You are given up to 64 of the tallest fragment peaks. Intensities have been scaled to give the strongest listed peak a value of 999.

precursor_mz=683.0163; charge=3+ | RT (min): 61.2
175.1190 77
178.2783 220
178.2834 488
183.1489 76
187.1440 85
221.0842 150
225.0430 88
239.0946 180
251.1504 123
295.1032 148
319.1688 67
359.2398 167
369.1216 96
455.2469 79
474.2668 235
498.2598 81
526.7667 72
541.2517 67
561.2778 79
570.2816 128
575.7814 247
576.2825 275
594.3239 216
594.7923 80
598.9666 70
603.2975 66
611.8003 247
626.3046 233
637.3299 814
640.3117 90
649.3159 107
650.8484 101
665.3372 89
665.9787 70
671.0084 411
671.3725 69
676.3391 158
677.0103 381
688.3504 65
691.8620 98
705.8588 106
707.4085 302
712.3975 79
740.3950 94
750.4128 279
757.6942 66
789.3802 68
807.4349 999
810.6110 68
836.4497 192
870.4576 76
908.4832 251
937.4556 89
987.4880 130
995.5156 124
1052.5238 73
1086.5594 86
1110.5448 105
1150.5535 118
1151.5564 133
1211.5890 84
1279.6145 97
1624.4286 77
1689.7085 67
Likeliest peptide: IHTELIETDSTGLYDALR
Est. probability: 0.99
Modified residues: none
Elemental formula: C89H143N23O32
Backbone bonds with an ion: 13 of 17
Neutral mass: 2046.027 Da
Stretches of unproven order: I1-H2, T3-L5, A16-L17
Annotated peaks: y1 175.1190 | b2 251.1504 | y5^2+ 319.1688 | y3 359.2398 | y4 474.2668 | y9^2+ 498.2598 | b9^2+ 526.7667 | b10-H2O^2+ 561.2778 | b10^2+ 570.2816 | b5 594.3239 | b11-H2O^2+ 611.8003 | y5 637.3299 | b12-H2O^2+ 640.3117 | b12^2+ 649.3159 | parent-H2O^3+ 677.0103 | b13^2+ 705.8588 | b6 707.4085 | y6 750.4128 | y7 807.4349 | b7 836.4497 | y8 908.4832 | y9 995.5156 | b9 1052.5238 | y10 1110.5448 | y11 1211.5890 | b12-H2O 1279.6145

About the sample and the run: Sample source (organism): Bacillus subtilis subsp. subtilis str. 168. The sample: strain: 168; material: cells, soluble proteome; treatment: in-cell crosslinking with DSSO; extract: crosslinked peptides enriched by cation exchange and size exclusion chromatography. Digestion enzyme: trypsin. The experiment used Orbitrap Fusion Lumos as its mass spectrometer.